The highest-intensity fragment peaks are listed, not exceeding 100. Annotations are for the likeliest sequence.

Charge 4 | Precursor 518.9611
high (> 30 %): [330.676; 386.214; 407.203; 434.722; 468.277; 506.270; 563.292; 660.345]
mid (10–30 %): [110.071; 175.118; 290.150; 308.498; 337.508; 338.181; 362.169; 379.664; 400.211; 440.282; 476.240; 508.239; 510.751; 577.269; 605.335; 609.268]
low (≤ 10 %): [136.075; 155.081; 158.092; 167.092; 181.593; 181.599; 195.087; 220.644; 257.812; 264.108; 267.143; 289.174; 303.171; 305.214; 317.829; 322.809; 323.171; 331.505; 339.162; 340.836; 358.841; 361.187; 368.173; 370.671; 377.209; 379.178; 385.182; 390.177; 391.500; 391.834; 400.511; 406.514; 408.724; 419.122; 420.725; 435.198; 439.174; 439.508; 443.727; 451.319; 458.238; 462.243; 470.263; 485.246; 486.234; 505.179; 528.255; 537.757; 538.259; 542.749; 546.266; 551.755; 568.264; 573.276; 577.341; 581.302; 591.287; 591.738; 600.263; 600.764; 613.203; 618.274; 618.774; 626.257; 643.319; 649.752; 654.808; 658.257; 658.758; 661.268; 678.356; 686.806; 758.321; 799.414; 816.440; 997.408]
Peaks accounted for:
y6-H3PO4: 660.345
y5-H3PO4: 563.292
b5-H3PO4²⁺: 434.722
y6-H3PO4²⁺: 330.676
y3-H3PO4: 407.203
y4-H3PO4: 506.270
b1: 468.277
b8-H3PO4²⁺: 609.268
imm(H): 110.071
y2: 338.181
b4²⁺: 400.211
y1: 175.118
b2: 605.335
b6-H3PO4²⁺: 508.239
a1: 440.282
y6²⁺: 379.664
intact tag: 305.214
int PG: 155.081
b8²⁺ M+1: 658.758
int HG: 195.087
a2: 577.341
b7-H3PO4²⁺: 551.755
y6: 758.321
b8²⁺: 658.257
b2²⁺: 303.171
b4: 799.414
imm(Y): 136.075
y3: 505.179
b8³⁺ M+1: 439.508
y1-NH3: 158.092
int HG-CO: 167.092
y5: 661.268
b8³⁺: 439.174
b5³⁺: 322.809
b7-H2O²⁺: 591.738
b4³⁺: 267.143
Peptide candidates: {"(+304.21)-YHGHS(+79.97)M(+15.99)SDPGVS(+79.97)YR": "fairly confident", "(+304.21)-YHGHSM(+15.99)S(+79.97)DPGVS(+79.97)YR": "doubtful"}
Modifications: a TMTpro tag on the N-terminus, phosphorylation on S5, oxidation on M6 and phosphorylation on S12
Calculated mass: 2071.8185 Da
Error: -1.5 ppm
Share of listed intensity explained: 61%
Protein match: Pyruvate dehydrogenase E1 component subunit alpha, somatic form, mitochondrial (Pdha1, P35486)
Protein positions: 289-302
Taxon: Mus musculus
Residues the ladder does not order: G3-H4, M6-D8, G10-V11

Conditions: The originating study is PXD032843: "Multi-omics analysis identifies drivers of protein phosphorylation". Organism: Mus musculus. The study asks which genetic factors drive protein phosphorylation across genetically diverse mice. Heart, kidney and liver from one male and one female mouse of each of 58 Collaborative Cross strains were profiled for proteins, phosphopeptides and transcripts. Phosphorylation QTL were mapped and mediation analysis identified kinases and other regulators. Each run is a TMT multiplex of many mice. Sample details: strain: Collaborative Cross strains (mixed in multiplex); material: heart; treatment: fasted 6 hours; extract: Fe-NTA phosphopeptide enrichment; multiplexed samples: male and female mice of 58 Collaborative Cross strains plus pooled reference. The peptides come from proteins digested with trypsin. For these spectra the fragmentation method was HCD.